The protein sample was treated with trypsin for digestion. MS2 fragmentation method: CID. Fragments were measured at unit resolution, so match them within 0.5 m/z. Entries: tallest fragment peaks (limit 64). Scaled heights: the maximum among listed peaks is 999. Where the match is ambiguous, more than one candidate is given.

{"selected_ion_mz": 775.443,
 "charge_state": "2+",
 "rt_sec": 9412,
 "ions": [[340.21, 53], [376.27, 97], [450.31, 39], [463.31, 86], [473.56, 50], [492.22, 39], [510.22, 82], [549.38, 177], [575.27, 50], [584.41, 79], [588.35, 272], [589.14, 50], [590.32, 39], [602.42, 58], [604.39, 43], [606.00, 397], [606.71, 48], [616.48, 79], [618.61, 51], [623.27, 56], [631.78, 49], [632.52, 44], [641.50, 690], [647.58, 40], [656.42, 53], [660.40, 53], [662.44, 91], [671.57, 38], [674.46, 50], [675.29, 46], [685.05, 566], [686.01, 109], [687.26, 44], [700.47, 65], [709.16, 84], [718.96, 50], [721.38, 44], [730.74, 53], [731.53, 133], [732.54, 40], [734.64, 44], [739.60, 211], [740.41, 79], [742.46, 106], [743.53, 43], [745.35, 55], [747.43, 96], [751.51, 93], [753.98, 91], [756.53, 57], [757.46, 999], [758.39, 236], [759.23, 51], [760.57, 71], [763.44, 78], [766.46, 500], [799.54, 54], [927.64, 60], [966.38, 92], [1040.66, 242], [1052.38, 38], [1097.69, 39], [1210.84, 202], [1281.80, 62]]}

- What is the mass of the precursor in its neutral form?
  In daltons, 1548.871, from (m/z − 1.00728) × 2.

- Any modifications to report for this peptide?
  Yes, record a TMT 6/10/11-plex tag on the N-terminus.

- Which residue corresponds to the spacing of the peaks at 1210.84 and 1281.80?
  The spacing comes out at 70.96. That corresponds to alanine (A), residue mass 71.04.

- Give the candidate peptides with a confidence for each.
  {"[+229.1629]-LGALSGAGALGLASY": "99%"}

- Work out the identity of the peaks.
    340.21 y3
  492.22 y5-H2O
  510.22 y5
  584.41 b4
  623.27 y6
  671.57 b5
  700.47 a6
  751.51 y8
  766.46 parent-H2O++
  799.54 b7
  927.64 b9
  966.38 y11
  1040.66 b10
  1097.69 b11
  1210.84 b12
  1281.80 b13

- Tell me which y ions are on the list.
  y3, y5, y6, y8 and y11.

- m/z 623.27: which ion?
  The peak at m/z 623.27 is the ion y6, which here means the last 6 residues (LGLASY), charge 1+.

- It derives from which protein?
  Transmembrane protein 256 (Tmem256, Q5F285), residues 11 to 25.